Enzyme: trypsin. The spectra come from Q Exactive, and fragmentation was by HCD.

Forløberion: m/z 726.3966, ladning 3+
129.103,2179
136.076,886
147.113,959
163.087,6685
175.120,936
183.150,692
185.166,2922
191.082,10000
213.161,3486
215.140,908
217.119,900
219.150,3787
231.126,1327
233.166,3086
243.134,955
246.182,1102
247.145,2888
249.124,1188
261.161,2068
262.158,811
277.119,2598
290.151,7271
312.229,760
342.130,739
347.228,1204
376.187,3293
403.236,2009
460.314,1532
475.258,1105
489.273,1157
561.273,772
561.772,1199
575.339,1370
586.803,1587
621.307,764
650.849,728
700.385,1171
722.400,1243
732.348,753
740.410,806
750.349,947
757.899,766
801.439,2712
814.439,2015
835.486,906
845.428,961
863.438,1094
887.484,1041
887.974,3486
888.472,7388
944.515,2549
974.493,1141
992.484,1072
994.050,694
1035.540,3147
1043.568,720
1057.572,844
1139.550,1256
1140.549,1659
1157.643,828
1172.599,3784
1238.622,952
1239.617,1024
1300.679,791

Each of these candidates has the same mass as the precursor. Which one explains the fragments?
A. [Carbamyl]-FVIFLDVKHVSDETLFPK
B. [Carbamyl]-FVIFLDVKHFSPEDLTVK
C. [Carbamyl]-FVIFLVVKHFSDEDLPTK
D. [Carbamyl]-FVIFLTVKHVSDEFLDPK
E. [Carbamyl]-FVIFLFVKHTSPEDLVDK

B, which is [Carbamyl]-FVIFLDVKHFSPEDLTVK. Match counts for b and y ions: 15 for A, 20 for B, 9 for C, 9 for D and 10 for E.

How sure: 85%
Peak labels: y(1) +K 147.113, y(2) +V 246.182, y(3) +T 347.228, y(4) +L 460.314, y(5) +D 575.339, y(7) +PE 801.439, y(8) +S 888.472, y(9) +F 1035.540, y(10) +H 1172.599, y(10)(2+) 586.803, y(11)(2+) +K 650.849, y(12)(2+) +V 700.385, y(13)(2+) +D 757.899, y(14)(2+) +L 814.439, y(15)(2+) +F 887.974, y(16)(2+) +I 944.515, y(17)(2+) +V 994.050, b(1) +[Carbamyl]-F 191.082, b(2) +V 290.151, b(3) +I 403.236, y(1)-H2O 129.103, a(1) 163.087, a(2) 262.158, int(VI-CO) 185.166, int(VI) 213.161, int(LT) 215.140, int(IF-CO) 233.166, int(IF) 261.161, int(PED) 342.130, int(FLD) 376.187, int(FLDV) 475.258, int(IFLD) 489.273